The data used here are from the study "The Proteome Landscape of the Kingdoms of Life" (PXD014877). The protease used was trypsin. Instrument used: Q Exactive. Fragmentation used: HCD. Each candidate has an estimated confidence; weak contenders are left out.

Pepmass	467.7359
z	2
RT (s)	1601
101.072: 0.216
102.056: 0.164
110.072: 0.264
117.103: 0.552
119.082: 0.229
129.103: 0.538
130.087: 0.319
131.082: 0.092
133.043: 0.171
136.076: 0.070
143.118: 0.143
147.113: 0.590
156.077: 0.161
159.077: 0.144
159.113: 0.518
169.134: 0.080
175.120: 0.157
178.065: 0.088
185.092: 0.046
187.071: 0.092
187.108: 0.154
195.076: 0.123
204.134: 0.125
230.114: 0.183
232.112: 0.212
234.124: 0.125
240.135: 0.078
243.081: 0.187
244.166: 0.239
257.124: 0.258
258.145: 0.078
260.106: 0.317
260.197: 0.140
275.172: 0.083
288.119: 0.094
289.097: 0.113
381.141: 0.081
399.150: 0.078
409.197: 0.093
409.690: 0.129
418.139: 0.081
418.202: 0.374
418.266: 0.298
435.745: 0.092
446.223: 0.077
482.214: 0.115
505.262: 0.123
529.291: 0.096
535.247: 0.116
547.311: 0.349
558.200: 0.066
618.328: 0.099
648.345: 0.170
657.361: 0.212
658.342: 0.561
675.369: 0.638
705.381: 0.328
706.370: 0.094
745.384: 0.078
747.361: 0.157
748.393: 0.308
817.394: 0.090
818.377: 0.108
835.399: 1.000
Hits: {"VC(+57.02)QEGTLK": "firm"}
Precursor mass error: -1.8 ppm | Share of listed intensity explained: 54% | Bond coverage: 6 of 7 | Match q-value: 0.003 | Measured neutral mass: 933.457 Da | Cleavage: one end was not made by the enzyme | Residues the ladder does not order: G5-T6
Ions assigned:
835.40,y7
675.37,y6
147.11,y1
658.34,y6-NH3
129.10,y1-H2O
418.20,y7^2+
547.31,y5
130.09,y1-NH3
260.11,b2
418.27,y4
101.07,imm. Q
232.11,a2
657.36,y6-H2O
133.04,imm. C(cam)
102.06,imm. E
159.08,internal-GT
260.20,y2
409.69,y7-NH3^2+
289.10,internal-C(+57.02)Q
818.38,y7-NH3
288.12,internal-EGT
409.20,y7-H2O^2+
187.07,internal-EG
131.08,internal-GT-CO
817.39,y7-H2O
418.14,internal-C(+57.02)QE